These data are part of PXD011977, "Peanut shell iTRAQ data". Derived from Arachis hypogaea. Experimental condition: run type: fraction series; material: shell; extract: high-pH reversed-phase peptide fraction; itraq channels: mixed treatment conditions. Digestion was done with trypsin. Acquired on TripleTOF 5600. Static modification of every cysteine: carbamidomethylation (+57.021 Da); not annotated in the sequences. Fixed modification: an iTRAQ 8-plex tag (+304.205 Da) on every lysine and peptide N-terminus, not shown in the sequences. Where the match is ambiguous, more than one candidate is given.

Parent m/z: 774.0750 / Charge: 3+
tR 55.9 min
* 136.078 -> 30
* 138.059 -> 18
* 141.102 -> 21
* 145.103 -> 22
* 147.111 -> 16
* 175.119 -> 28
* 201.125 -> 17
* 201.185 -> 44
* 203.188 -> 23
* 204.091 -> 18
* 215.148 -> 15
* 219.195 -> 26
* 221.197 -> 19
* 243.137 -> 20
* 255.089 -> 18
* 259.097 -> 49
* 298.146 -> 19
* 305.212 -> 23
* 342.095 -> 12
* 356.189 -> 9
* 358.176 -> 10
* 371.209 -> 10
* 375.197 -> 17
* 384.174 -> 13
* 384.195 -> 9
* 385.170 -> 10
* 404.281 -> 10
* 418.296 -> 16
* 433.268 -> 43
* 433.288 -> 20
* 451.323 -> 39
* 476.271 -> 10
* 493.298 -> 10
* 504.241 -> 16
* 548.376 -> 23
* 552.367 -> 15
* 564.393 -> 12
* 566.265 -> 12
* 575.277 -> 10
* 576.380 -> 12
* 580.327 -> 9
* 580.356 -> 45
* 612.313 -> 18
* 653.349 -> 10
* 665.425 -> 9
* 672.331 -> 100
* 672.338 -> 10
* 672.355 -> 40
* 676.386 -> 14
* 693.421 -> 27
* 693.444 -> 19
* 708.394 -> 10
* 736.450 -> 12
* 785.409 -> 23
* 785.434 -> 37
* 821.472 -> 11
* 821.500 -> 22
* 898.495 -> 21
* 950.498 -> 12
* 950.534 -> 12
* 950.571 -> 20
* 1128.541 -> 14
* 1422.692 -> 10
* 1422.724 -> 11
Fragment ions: 175.119: y(1) | 375.197: y(3) | 504.241: y(4) | 575.277: y(5) | 672.331: y(6) | 785.409: y(7) | 898.495: y(8) | 1128.541: y(10) | 433.268: b(1) | 693.421: b(3) | 821.472: b(4) | 950.534: b(5) | 1422.692: b(9) | 358.176: y(3)-NH3 | 676.386: b(3)-NH3 | 665.425: a(3) | 305.212: intact tag
Proposed peptides:
1. QFIQELEDDILPAEAER, almost certain
Monoisotopic mass: 2319.1901 Da
Intensity explained: 30%
Bond coverage: 12 of 16
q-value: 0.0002
Neutral mass: 2319.203 Da